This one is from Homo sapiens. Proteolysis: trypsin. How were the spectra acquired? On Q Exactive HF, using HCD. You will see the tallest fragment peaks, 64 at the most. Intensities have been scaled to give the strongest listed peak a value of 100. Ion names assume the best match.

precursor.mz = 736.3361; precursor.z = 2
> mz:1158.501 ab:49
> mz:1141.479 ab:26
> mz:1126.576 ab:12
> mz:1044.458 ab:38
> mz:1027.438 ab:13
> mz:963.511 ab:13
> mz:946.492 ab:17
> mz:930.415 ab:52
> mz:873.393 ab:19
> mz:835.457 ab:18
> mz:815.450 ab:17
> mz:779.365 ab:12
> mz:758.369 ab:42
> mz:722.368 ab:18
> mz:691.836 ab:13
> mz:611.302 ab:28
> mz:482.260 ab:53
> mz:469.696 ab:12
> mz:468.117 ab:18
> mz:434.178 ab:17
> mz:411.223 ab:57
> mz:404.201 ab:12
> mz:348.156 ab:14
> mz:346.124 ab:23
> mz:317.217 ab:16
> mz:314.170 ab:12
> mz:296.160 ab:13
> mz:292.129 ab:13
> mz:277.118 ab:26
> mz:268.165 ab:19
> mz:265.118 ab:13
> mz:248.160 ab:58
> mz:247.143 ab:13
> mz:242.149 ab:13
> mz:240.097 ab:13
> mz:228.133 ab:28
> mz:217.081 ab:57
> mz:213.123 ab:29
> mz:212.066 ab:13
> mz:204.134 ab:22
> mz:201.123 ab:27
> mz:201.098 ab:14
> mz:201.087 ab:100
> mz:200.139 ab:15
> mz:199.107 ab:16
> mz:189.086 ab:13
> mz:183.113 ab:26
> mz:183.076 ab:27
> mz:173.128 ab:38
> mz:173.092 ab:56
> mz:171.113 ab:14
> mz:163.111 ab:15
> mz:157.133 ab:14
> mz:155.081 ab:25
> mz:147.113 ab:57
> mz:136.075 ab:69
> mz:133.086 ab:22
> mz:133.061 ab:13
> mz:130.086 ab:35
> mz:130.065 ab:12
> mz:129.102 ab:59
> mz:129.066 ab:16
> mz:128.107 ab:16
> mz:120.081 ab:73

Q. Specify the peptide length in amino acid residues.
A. The peptide has 13 residues.

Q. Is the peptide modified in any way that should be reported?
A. None to report.

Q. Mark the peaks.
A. 120.08 immonium F | 129.10 y1-H2O | 130.09 y1-NH3 | 136.08 immonium Y | 147.11 y1 | 173.09 a2 | 183.08 b2-H2O | 200.14 internal IN-CO | 201.09 b2 | 228.13 internal IN | 248.16 y2 | 265.12 internal YT | 277.12 internal FE | 296.16 b3-H2O | 314.17 b3 | 348.16 internal FEA | 411.22 y3 | 482.26 y4 | 611.30 y5 | 758.37 y6 | 873.39 y7 | 930.42 y8 | 1027.44 y9-NH3 | 1044.46 y9 | 1141.48 y10-NH3 | 1158.50 y10

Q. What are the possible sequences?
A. EAINNGDFEAYTK (secure)

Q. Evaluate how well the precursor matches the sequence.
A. Expected m/z 736.3386; deviation -3.4 ppm.

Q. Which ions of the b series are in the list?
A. b2 and b3.

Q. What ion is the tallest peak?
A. The peak at m/z 201.087 belongs to b2, i.e. the first 2 residues (EA), charge 1+.